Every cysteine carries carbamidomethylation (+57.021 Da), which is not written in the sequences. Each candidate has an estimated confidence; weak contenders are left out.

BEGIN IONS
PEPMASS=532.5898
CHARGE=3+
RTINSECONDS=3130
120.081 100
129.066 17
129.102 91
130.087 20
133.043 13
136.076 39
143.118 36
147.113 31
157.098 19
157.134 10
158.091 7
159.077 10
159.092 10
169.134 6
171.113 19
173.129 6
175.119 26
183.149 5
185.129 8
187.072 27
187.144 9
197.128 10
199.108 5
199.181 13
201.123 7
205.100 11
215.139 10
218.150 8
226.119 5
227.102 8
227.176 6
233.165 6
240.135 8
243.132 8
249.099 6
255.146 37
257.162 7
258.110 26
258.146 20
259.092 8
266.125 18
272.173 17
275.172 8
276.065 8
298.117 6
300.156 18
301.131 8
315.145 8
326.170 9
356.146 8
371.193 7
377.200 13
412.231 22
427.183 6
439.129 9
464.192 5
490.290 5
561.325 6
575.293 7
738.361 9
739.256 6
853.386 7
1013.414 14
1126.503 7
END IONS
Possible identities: {"VAGELLCDYYHQK": "99%"}
Elemental formula: C71H106N18O22S; Precursor error: +1.6 ppm; Matched intensity: 44%; Bonds covered: 9 of 12; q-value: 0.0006; Protein: NAD-dependent epimerase/dehydratase domain-containing protein (TDE_2401, Q73JL7); Protein positions: 149-161; Observed mass: 1594.748 Da; Residues whose order the peaks leave open: V1-A2, G3-L5
Peak identities: 129.102 [y1-H2O], 130.087 [y1-NH3], 133.043 [immonium C(cam)], 136.076 [immonium Y], 143.118 [a2], 147.113 [y1], 171.113 [b2], 257.162 [y2-H2O], 258.110 [int(AGE)], 258.146 [y2-NH3], 275.172 [y2], 300.156 [int(GEL)], 371.193 [int(AGEL)], 412.231 [y3], 439.129 [int(CDY)], 464.192 [int(YYH)], 575.293 [y4], 738.361 [y5], 853.386 [y6], 1013.414 [y7], 1126.503 [y8]

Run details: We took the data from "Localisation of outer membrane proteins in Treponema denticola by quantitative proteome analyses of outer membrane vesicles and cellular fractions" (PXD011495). Organism: Treponema denticola ATCC 35405. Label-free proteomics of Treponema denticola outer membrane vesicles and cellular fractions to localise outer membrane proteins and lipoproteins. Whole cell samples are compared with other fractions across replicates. Sample conditions: strain: ATCC 35405. Digestion: trypsin. The spectra come from Q Exactive, and fragmentation was by HCD.